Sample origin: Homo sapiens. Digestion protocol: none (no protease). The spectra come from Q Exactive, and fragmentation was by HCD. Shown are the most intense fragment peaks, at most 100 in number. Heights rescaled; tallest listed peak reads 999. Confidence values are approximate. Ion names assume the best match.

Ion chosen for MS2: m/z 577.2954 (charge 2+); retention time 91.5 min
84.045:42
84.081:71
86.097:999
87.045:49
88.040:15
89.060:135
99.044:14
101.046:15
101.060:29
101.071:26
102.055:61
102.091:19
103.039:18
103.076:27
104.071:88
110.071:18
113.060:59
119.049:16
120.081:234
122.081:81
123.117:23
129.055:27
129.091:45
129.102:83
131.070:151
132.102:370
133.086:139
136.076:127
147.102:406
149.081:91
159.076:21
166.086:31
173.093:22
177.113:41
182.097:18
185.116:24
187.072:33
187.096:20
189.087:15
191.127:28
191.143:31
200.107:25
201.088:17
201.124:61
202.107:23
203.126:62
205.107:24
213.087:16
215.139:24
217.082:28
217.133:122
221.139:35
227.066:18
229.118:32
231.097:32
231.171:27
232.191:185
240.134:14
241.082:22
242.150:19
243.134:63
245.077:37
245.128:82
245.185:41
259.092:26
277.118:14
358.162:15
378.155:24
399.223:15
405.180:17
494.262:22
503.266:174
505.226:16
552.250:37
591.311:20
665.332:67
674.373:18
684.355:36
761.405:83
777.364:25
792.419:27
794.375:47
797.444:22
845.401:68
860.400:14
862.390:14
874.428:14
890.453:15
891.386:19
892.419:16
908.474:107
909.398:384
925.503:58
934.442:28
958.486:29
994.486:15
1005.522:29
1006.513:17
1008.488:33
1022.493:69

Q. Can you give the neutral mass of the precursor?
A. It is 1152.576 Da, since (m/z − 1.00728) × 2 gives that value.

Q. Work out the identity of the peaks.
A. 132.102 = y1, 245.185 = y2, 405.180 = b3, 552.250 = b4, 665.332 = b5, 794.375 = b6, 909.398 = b7, 1022.493 = b8, 240.134 = b2-H2O, 845.401 = b7-CH4SO, 891.386 = b7-H2O, 958.486 = b8-CH4SO, 994.486 = a8, 358.162 = LED internal, 505.226 = FLED internal, 84.045 = imm(E-H2O), 84.081 = imm(K-NH3), 86.097 = imm(L/I), 88.040 = imm(D), 102.055 = imm(E), 120.081 = imm(F)

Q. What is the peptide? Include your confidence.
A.
- KEM[Oxidation]FLEDIL (99%)

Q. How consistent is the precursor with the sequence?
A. We calculate m/z 577.2941, so the error is +2.2 ppm.